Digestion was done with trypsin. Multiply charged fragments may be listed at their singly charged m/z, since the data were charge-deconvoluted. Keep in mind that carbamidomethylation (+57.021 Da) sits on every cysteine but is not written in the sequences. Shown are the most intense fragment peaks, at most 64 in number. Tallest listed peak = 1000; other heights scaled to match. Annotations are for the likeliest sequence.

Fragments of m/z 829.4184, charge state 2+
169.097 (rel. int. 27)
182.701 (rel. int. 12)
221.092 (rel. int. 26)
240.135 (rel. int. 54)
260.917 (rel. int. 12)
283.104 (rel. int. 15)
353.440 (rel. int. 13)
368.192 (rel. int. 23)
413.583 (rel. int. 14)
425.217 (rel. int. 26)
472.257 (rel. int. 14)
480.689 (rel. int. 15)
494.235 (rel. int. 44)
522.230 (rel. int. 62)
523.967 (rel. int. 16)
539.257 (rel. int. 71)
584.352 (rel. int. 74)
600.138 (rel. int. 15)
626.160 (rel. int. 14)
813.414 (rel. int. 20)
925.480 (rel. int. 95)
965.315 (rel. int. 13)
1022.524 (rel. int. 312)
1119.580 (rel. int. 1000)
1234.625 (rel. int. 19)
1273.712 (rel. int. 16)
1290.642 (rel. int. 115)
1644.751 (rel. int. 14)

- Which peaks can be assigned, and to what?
  b2 (169.097); b3 (240.135); b4 (368.192); b5 (425.217); b6-NH3 (522.230); b6 (539.257); y5 (584.352); y8 (925.480); y9 (1022.524); y10 (1119.580); y12 (1290.642)

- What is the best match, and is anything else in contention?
  PAAQGNPPPEDQAPLR, very strong, 99%

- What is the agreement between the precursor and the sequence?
  The calculated m/z equals 829.4183; accordingly, the error equals +0.2 ppm.